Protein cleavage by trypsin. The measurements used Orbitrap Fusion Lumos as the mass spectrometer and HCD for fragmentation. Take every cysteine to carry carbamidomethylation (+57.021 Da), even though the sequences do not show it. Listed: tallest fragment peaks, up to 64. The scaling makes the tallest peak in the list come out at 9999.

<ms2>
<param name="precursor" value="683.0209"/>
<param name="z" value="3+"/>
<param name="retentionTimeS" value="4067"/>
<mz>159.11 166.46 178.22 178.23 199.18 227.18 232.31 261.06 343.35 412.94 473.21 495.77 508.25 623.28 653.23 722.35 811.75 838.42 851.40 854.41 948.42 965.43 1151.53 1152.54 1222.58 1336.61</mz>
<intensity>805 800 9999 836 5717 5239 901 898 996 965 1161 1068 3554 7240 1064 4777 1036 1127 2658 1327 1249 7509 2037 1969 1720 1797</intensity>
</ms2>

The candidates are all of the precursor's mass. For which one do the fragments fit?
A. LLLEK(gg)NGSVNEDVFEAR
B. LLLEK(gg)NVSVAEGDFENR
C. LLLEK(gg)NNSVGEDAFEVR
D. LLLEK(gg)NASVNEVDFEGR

Candidate D, LLLEK(gg)NASVNEVDFEGR.

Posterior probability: 99%
Marked peaks: 965.43 -> y8 | 623.28 -> y5 | 199.18 -> a2 | 227.18 -> b2 | 722.35 -> y6 | 508.25 -> y4 | 851.40 -> y7 | 1151.53 -> y10 | 1336.61 -> y12 | 1222.58 -> y11 | 854.41 -> y14++ | 948.42 -> y8-NH3